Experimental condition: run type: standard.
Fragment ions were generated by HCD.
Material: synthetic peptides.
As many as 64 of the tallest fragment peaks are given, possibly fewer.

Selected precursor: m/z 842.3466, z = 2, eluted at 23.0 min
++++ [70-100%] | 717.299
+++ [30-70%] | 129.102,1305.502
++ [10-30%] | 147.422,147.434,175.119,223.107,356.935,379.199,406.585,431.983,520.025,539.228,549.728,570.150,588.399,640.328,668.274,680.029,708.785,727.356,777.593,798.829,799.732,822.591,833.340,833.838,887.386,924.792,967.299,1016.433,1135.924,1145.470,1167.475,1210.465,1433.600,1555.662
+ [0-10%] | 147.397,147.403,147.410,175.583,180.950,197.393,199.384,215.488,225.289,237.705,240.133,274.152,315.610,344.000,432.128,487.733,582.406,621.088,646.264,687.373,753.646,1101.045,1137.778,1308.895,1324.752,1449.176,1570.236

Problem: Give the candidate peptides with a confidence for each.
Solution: SYKC(cam)EEC(cam)GNAFYR (confidence 0.99)

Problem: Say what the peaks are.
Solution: y1 +R (175.119), y6 (727.356), y7 +C(cam) (887.386), y8 +E (1016.433), y9 +E (1145.470), y10 +C(cam) (1305.502), y11 +K (1433.600), y11 2+ (717.299), y12 2+ +Y (798.829), b3 +SYK (379.199), b4 +C(cam) (539.228), b5 +E (668.274), y11-NH3 2+ (708.785), a2 (223.107), precursor-H2O 2+ (833.340), precursor-NH3 2+ (833.838)

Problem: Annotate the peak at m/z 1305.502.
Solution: m/z 1305.502 is y10: the last 10 residues (CEECGNAFYR), charge 1+.

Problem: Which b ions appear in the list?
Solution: b3, b4 and b5.